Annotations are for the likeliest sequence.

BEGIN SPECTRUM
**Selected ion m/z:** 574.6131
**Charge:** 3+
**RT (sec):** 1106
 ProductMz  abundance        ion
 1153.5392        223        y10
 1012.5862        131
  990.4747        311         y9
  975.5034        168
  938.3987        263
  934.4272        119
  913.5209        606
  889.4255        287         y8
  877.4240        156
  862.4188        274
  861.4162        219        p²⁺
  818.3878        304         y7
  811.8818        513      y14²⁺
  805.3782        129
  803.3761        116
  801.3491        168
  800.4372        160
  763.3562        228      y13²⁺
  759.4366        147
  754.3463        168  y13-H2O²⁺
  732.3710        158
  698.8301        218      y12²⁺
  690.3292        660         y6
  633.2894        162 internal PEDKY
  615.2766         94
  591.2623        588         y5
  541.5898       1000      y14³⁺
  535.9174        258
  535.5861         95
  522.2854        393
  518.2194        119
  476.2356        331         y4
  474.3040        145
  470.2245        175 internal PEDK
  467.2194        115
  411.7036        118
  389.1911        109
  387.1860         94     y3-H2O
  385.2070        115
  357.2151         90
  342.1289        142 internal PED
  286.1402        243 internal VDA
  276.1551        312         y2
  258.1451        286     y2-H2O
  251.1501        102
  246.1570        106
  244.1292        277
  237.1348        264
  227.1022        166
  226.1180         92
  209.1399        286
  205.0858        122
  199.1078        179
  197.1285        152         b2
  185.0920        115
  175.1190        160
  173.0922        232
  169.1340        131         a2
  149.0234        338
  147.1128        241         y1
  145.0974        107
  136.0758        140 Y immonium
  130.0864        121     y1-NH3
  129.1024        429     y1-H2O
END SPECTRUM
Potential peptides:
- VPEDKYTAQVDAEEK (almost certain)
PTMs: none | Molecular formula: C74H116N18O29 | Theoretical neutral mass: 1720.8156 Da | Explained intensity: 53% | Protein: ATP synthase peripheral stalk subunit d, mitochondrial (ATP5PD, O75947) | Residues: 81-95 | Observed mass: 1720.817 Da | Order not shown by the fragments: D4-K5, A12-E13

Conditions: Sample organism: Homo sapiens. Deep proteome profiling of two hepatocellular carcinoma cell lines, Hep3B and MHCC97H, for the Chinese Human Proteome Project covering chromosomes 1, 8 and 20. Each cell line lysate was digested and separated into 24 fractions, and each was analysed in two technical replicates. Fragmentation type: HCD.